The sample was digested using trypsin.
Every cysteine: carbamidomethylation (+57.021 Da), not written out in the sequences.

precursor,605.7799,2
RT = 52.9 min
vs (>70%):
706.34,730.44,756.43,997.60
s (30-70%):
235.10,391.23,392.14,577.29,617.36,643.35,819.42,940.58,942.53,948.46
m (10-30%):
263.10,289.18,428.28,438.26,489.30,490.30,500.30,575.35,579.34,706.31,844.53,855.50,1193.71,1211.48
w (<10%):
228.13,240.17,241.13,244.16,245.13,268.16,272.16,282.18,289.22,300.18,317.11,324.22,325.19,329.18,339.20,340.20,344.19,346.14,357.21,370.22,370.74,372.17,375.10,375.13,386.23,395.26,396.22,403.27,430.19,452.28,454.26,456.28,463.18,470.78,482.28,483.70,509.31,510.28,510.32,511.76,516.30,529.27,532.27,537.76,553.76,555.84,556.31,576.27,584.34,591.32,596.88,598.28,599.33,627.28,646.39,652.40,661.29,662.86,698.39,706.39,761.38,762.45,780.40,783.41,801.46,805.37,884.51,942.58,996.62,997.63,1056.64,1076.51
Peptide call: DFEIEGEFPK (0.99)
Bond coverage: 6 of 9
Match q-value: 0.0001
Ion assignments: 706.34: y6 | 577.29: y5 | 235.10: a2 | 819.42: y7 | 392.14: b3 | 948.46: y8 | 391.23: y3 | 263.10: b2 | 244.16: y2 | 463.18: int. EGEF | 372.17: int. EIE
Probable co-eluting peptide: TLGPILQSIAAK [z=2] - 489.30: y5 | 617.36: y6 | 730.44: y7 | 940.58: y9 | 997.60: y10